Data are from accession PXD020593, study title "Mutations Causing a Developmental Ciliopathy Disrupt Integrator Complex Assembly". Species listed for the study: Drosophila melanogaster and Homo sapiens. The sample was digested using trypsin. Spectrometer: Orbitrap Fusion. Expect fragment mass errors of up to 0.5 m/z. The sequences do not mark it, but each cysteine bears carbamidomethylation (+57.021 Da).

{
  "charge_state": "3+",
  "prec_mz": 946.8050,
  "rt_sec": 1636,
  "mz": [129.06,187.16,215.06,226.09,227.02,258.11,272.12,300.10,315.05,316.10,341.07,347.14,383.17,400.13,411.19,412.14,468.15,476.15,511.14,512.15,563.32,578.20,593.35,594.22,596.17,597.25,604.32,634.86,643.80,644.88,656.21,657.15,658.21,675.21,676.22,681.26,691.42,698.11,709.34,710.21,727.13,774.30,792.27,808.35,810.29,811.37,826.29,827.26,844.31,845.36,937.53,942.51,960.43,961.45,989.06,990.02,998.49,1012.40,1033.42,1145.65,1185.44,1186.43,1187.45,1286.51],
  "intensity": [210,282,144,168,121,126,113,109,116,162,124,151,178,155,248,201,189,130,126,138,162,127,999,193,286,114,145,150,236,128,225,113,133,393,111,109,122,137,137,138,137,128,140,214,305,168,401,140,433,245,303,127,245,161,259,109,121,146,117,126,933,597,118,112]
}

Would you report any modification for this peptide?
No modifications to list.

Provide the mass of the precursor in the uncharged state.
Take the m/z, subtract 1.00728, multiply what remains by 3, and you get 2837.393 Da.

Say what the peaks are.
593.35 -> y11(2+); 1185.44 -> y11; 1186.43 -> y11 13C; 844.31 -> b8; 826.29 -> b8-H2O; 675.21 -> y6; 187.16 -> a2; 845.36 -> y8; 960.43 -> y9; 643.80 -> y12(2+); 129.06 -> y1-H2O; 383.17 -> b4-H2O; 961.45 -> y9 13C; 347.14 -> y3; 1012.40 -> b10; 604.32 -> y5; 215.06 -> b2; 827.26 -> b8-H2O 13C; 512.15 -> b5-H2O; 658.21 -> b6; 476.15 -> y4; 774.30 -> y7; 258.11 -> y2-H2O; 998.49 -> y20(2+); 1033.42 -> b21(2+); 272.12 -> b3; 1286.51 -> y12; 676.22 -> y6 13C

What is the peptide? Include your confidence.
TIGEEQSVPALEGAGLTPQDAVAQEAEK
Confidence: 99%
Runners-up: none

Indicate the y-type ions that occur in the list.
y3, y4, y5, y6, y7, y8, y9, y11, y12 and y20.

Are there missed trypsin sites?
There are none.